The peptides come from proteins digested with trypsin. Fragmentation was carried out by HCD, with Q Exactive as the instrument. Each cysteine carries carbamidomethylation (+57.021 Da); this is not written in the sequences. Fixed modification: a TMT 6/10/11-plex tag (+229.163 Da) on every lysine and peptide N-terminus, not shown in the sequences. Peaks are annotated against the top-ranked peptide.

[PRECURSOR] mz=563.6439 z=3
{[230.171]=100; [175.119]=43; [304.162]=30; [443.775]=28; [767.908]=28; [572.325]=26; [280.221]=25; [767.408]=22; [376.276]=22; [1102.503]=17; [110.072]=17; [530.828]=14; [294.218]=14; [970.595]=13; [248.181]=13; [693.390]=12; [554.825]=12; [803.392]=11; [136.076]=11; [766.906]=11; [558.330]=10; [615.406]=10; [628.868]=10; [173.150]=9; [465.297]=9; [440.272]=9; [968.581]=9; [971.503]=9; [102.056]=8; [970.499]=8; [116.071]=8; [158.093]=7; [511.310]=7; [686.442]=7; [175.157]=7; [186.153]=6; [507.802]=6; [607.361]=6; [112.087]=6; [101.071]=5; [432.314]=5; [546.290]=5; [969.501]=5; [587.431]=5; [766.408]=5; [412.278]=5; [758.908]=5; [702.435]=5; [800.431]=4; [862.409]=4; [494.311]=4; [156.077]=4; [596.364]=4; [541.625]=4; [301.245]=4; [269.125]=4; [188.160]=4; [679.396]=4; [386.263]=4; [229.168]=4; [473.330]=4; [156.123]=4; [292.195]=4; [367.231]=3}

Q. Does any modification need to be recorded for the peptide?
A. None to report.

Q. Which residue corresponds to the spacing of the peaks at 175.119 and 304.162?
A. Gap: 129.043 | Match: glutamate (E) | Residue mass: 129.043

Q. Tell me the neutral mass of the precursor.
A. The calculation (m/z − 1.00728) × 3 returns 1687.910 Da.

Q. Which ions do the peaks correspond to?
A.
175.12: y1
304.16: y2
546.29: y4
803.39: y6
1102.50: y9
587.43: b1
294.22: b1^2
386.26: b3^2
443.78: b4^2
507.80: b5^2
572.33: b6^2
628.87: b7^2
693.39: b8^2
158.09: y1-NH3
101.07: imm Q
102.06: imm E
112.09: imm R-NH3
230.17: whole tag

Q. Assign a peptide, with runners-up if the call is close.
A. KPSDQEIEER - 90%

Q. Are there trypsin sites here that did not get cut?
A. None were missed.

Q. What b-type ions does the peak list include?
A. b1, b3, b4, b5, b6, b7 and b8.

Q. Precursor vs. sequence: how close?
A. theoretical_mz=563.6455; error=-2.8 ppm.

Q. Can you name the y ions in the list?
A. y1, y2, y4, y6 and y9.